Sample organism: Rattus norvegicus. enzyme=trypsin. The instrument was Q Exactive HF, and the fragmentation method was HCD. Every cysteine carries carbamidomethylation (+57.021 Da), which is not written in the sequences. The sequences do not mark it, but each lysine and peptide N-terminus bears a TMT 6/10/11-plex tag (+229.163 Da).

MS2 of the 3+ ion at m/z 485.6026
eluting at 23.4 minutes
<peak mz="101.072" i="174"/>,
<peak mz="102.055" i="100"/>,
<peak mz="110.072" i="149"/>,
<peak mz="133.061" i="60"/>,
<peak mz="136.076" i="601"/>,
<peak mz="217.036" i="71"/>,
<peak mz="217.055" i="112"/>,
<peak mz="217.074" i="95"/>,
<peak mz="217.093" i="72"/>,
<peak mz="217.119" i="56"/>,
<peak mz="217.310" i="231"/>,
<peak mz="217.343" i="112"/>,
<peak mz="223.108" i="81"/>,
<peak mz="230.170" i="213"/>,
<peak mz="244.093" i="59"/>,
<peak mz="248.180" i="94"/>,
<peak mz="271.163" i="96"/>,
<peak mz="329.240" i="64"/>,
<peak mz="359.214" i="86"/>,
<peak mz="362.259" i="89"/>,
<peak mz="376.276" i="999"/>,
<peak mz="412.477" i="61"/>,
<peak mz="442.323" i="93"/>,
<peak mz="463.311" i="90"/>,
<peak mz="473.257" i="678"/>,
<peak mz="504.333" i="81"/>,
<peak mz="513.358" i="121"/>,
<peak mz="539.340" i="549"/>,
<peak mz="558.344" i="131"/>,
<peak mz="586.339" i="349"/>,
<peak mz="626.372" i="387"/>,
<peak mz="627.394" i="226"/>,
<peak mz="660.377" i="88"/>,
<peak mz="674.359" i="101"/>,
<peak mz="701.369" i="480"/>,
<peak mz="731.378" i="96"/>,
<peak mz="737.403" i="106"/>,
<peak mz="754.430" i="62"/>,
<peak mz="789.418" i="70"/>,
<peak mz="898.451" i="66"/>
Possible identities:
1. ENIDQSYK (confident, 99%)
Modified residues: only the fixed ones
Molecular formula: C58[13C]8H105N13[15N]2O21
Monoisotopic mass: 1453.7819 Da
Mass error: +2.8 ppm
Cleavages seen: 7 of 7
Species: Rattus norvegicus
Measured neutral mass: 1453.786 Da
Stretches of unproven order: none
Annotation:
| m/z | ion |
|---|---|
| 101.07 | Imm-Q |
| 102.06 | Imm-E |
| 136.08 | Imm-Y |
| 230.17 | cleaved tag |
| 244.09 | internal-DQ |
| 359.21 | b1 |
| 376.28 | y1 |
| 473.26 | b2 |
| 539.34 | y2 |
| 558.34 | a3 |
| 586.34 | b3 |
| 626.37 | y3 |
| 701.37 | b4 |
| 737.40 | y4-NH3 |
| 754.43 | y4 |
| 898.45 | b6-H2O |